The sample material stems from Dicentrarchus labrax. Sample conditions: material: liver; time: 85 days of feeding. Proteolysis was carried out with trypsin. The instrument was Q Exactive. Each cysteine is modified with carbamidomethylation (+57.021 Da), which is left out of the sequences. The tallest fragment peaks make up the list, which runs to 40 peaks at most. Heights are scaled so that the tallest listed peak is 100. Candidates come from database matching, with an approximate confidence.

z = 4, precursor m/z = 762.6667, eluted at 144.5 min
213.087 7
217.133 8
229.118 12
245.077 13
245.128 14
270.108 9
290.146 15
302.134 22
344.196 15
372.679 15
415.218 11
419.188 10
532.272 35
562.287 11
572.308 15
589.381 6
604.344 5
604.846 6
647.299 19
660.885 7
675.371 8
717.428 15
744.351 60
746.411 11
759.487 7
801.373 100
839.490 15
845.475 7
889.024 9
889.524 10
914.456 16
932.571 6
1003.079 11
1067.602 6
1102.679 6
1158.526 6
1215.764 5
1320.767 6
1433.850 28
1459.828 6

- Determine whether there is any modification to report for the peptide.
  No, nothing to report.

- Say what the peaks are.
  213.087 -> int. PD, 217.133 -> int. PF-CO, 229.118 -> int. LD, 245.077 -> int. DE, 245.128 -> int. PF, 270.108 -> int. GPD, 290.146 -> y_2, 302.134 -> b_3, 344.196 -> int. PFV, 372.679 -> y_6++, 415.218 -> b_4, 419.188 -> y_3, 532.272 -> y_4, 562.287 -> b_5, 572.308 -> int. PFVLD, 604.344 -> b_11++, 604.846 -> b_11++ M+1, 647.299 -> y_5, 660.885 -> b_12++, 675.371 -> b_6, 717.428 -> b_13++, 744.351 -> y_6, 746.411 -> b_7, 801.373 -> y_7, 839.490 -> b_15++, 845.475 -> b_8, 889.024 -> b_16++, 889.524 -> b_16++ M+1, 914.456 -> y_8, 1003.079 -> b_18++, 1067.602 -> b_19++, 1158.526 -> y_10, 1320.767 -> b_12, 1433.850 -> b_13

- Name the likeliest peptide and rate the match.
  #1 SDVLFLAVKPHIIPFVLDEIGPDIEDR (very high)

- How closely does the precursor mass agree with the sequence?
  Theoretical m/z 762.6668; mass error -0.1 ppm.

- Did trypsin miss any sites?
  No missed sites.

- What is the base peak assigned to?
  m/z 801.373 is due to y_7, that is, the last 7 residues (GPDIEDR), charge 1+.

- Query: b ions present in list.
  b3, b4, b5, b6, b7, b8, b11, b12, b13, b15, b16, b18 and b19.